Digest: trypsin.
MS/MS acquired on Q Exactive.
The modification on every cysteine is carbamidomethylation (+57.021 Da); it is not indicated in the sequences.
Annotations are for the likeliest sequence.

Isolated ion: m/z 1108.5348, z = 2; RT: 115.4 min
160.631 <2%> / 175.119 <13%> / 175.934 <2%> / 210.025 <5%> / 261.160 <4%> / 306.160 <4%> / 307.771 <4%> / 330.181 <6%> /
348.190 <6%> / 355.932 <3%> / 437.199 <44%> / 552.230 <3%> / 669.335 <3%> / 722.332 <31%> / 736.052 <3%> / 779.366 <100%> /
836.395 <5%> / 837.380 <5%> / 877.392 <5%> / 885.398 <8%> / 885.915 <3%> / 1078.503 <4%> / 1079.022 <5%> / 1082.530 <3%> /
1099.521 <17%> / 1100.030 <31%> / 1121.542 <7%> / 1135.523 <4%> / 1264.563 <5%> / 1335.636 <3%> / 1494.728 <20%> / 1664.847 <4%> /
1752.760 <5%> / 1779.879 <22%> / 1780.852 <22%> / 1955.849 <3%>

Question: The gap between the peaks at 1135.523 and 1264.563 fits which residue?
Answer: The gap is 129.040, which matches glutamate (E), residue mass 129.043.

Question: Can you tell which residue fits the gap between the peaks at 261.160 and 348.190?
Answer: The residue matching the gap of 87.030 is serine (S), residue mass 87.032.

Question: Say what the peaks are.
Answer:
ion	m/z
y1	175.119
b2	261.160
y2	306.160
b3-H2O	330.181
b3	348.190
y3	437.199
y4	552.230
y6	722.332
y13^2+	779.366
y15^2+	885.398
p-H2O^2+	1099.521
p-NH3^2+	1100.030
y10	1135.523
y11	1264.563
b13	1494.728
b15	1664.847
y15-NH3	1752.760
b16	1779.879

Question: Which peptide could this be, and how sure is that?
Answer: LFSVPDHREIGQDAVDMMR, probability 0.99

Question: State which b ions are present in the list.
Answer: b2, b3, b13, b15 and b16.

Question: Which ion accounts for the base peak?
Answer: At m/z 779.366: y13^2+, corresponding to the last 13 residues (HREIGQDAVDMMR), charge 2+.

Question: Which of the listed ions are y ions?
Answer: y1, y2, y3, y4, y6, y10, y11, y13 and y15.